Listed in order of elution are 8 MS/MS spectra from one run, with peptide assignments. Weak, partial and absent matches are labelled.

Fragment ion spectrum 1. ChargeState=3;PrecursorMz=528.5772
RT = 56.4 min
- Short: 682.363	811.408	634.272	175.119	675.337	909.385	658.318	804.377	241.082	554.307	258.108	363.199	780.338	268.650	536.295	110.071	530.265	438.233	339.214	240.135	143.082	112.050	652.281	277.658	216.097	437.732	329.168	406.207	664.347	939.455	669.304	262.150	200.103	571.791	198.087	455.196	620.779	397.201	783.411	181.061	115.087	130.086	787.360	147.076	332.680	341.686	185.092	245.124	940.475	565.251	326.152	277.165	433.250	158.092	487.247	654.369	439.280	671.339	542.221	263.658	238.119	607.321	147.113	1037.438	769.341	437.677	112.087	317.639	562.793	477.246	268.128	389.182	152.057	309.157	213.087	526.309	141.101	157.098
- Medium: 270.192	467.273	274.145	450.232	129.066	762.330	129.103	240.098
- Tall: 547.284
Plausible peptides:
1. RLS[+79.9663]QSQEQPSTSR 0.99
Peak identities: 175.119 (y1 +R) | 262.150 (y2 +S) | 363.199 (y3 +T) | 450.232 (y4 +S) | 547.284 (y5 +P) | 274.145 (y5^2+) | 675.337 (y6 +Q) | 804.377 (y7 +E) | 270.192 (b2 +RL) | 565.251 (b4 +S[+79.9663]Q) | 652.281 (b5 +S) | 780.338 (b6 +Q) | 909.385 (b7 +E) | 455.196 (b7^2+) | 1037.438 (b8 +Q) | 158.092 (y1-NH3) | 245.124 (y2-NH3) | 658.318 (y6-NH3) | 329.168 (y6-H2O^2+) | 787.360 (y7-NH3) | 339.214 (b3-H3PO4) | 467.273 (b4-H3PO4) | 554.307 (b5-H3PO4) | 634.272 (b5-H2O) | 277.658 (b5-H3PO4^2+) | 317.639 (b5-H2O^2+) | 682.363 (b6-H3PO4) | 762.330 (b6-H2O) | 341.686 (b6-H3PO4^2+) | 811.408 (b7-H3PO4) | 406.207 (b7-H3PO4^2+) | 939.455 (b8-H3PO4) | 157.098 (PS-CO internal) | 185.092 (PS internal) | 198.087 (QS-H2O internal) | 216.097 (QS internal) | 240.098 (QE-H2O internal) | 258.108 (QE internal) | 112.087 (Imm-R-NH3)

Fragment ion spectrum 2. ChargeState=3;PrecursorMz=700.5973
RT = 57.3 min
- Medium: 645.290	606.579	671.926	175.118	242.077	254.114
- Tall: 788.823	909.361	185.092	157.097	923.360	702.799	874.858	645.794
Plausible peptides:
1. SPS[+79.9663]GDGDDEENEEARQER 0.90
Peak identities: 175.118 (y1 +R) | 645.290 (y10^2+) | 702.799 (y11^2+ +D) | 788.823 (y13^2+ +GD) | 874.858 (y15^2+ +GD) | 185.092 (b2 +SP) | 909.361 (y16-H3PO4^2+) | 254.114 (b3-H3PO4) | 157.097 (a2)

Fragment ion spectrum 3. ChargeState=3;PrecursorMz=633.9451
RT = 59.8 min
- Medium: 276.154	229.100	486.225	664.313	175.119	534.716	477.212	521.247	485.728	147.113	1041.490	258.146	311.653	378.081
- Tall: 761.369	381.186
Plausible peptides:
1. KKLS[+79.9663]EGDDDAPSSVDEK 0.90
Peak identities: 147.113 (y1 +K) | 276.154 (y2 +E) | 664.313 (y6) | 761.369 (y7 +P) | 381.186 (y7^2+) | 534.716 (b9^2+) | 258.146 (y2-H2O) | 485.728 (b9-H3PO4^2+) | 1041.490 (b10-H3PO4) | 521.247 (b10-H3PO4^2+)

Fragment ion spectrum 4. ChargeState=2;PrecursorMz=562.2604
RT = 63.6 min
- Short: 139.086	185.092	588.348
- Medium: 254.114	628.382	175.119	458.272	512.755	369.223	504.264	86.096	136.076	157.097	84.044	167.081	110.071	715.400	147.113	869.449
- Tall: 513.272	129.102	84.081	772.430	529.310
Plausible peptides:
1. S[+79.9663]PSGSVAPSVR 0.70
2. SPS[+79.9663]GSVAPSVR 0.25
Peak identities (top candidate): 175.119 (y1 +R) | 458.272 (y4 +PSV) | 529.310 (y5 +A) | 628.382 (y6 +V) | 772.430 (y8 +GS) | 167.081 (b2-H3PO4) | 254.114 (b3-H3PO4) | 513.272 (precursor-H3PO4^2+) | 157.097 (PS-CO internal) | 185.092 (PS internal)

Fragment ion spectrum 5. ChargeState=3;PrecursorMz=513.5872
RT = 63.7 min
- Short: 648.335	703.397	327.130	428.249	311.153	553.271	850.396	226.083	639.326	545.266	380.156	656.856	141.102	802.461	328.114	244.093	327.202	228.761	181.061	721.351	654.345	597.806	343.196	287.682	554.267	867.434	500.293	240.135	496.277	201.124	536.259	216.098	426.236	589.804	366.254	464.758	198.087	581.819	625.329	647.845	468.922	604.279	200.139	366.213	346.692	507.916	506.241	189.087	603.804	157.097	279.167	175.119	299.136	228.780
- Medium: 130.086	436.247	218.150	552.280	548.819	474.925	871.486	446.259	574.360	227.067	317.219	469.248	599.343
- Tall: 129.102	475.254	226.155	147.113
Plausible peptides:
1. QDTPKS[+79.9663]VEKEVAK 0.99
Peak identities: 147.113 (y1 +K) | 218.150 (y2 +A) | 317.219 (y3 +V) | 446.259 (y4 +E) | 574.360 (y5 +K) | 287.682 (y5^2+) | 703.397 (y6 +E) | 802.461 (y7 +V) | 597.806 (y10^2+ +PKS[+79.9663]) | 648.335 (y11^2+ +T) | 244.093 (b2 +QD) | 129.102 (y1-H2O) | 130.086 (y1-NH3) | 200.139 (y2-H2O) | 201.124 (y2-NH3) | 428.249 (y4-H2O) | 279.167 (y5-NH3^2+) | 343.196 (y6-H2O^2+) | 871.486 (y8-H3PO4) | 436.247 (y8-H3PO4^2+) | 500.293 (y9-H3PO4^2+) | 548.819 (y10-H3PO4^2+) | 599.343 (y11-H3PO4^2+) | 639.326 (y11-H2O^2+) | 656.856 (y12-H3PO4^2+) | 226.083 (b2-H2O) | 227.067 (b2-NH3) | 327.130 (b3-H2O) | 328.114 (b3-NH3) | 552.280 (b5-H2O) | 216.098 (a2) | 507.916 (precursor-NH3^3+) | 226.155 (PK internal) | 327.202 (TPK internal)

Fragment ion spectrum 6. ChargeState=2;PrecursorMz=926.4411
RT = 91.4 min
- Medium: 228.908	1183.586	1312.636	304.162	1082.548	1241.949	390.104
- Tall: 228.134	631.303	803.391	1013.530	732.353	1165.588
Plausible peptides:
1. INLTETS[+79.9663]PIATPTEER 0.98
Peak identities: 304.162 (y2 +ER) | 631.303 (y5 +PTE) | 732.353 (y6 +T) | 803.391 (y7 +A) | 1013.530 (y9 +PI) | 228.134 (b2 +IN) | 1082.548 (y10-H3PO4) | 1183.586 (y11-H3PO4) | 1312.636 (y12-H3PO4)

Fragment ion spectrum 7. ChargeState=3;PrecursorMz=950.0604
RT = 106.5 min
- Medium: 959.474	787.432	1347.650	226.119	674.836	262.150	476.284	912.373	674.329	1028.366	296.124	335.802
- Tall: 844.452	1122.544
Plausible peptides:
1. S[+79.9663]PTSPDSEFPEC[+57.0215]SPQYDGPVDLTSR 0.40
2. SPTS[+79.9663]PDSEFPEC[+57.0215]SPQYDGPVDLTSR 0.30
3. SPTSPDS[+79.9663]EFPEC[+57.0215]SPQYDGPVDLTSR 0.05
4. SPTSPDSEFPEC[+57.0215]S[+79.9663]PQYDGPVDLTSR 0.05
Peak identities (top candidate): 262.150 (y2 +SR) | 476.284 (y4 +LT) | 787.432 (y7 +PVD) | 844.452 (y8 +G) | 959.474 (y9 +D) | 1122.544 (y10 +Y) | 1347.650 (y12 +PQ) | 674.329 (y12^2+) | 1028.366 (b9) | 226.119 (PQ internal) | 674.836 (y12^2+ M+1)

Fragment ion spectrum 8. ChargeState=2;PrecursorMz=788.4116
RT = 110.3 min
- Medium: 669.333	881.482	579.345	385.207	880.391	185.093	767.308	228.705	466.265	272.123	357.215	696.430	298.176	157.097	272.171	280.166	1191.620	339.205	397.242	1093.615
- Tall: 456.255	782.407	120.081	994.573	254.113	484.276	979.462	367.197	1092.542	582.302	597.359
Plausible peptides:
1. SPSLVLVISGS[+79.9663]PSPR 0.90
Peak identities: 272.171 (y2 +PR) | 456.255 (y4 +PS) | 767.308 (y7 +SGS[+79.9663]) | 880.391 (y8 +I) | 979.462 (y9 +V) | 1092.542 (y10 +L) | 1191.620 (y11 +V) | 185.093 (b2 +SP) | 272.123 (b3 +S) | 385.207 (b4 +L) | 484.276 (b5 +V) | 597.359 (b6 +L) | 696.430 (b7 +V) | 582.302 (y6-H3PO4) | 669.333 (y7-H3PO4) | 782.407 (y8-H3PO4) | 881.482 (y9-H3PO4) | 994.573 (y10-H3PO4) | 254.113 (b3-H2O) | 367.197 (b4-H2O) | 466.265 (b5-H2O) | 579.345 (b6-H2O) | 157.097 (a2) | 357.215 (a4) | 280.166 (PSL-H2O internal) | 298.176 (PSL internal) | 397.242 (PSLV internal)

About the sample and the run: Sample from Caenorhabditis elegans. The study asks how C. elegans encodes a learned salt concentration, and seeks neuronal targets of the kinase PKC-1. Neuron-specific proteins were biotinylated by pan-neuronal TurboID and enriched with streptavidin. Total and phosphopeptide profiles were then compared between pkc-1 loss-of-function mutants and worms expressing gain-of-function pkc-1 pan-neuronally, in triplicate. The sample: material: whole animals, neuronal proteins labelled by TurboID; genotype: pan-neuronal pkc-1(A160E) gain of function; pan-neuronal TurboID; time: young adult; extract: streptavidin-enriched proteins, phosphopeptides. The sample was digested using trypsin. MS2 spectra: HCD, acquired on Q Exactive HF.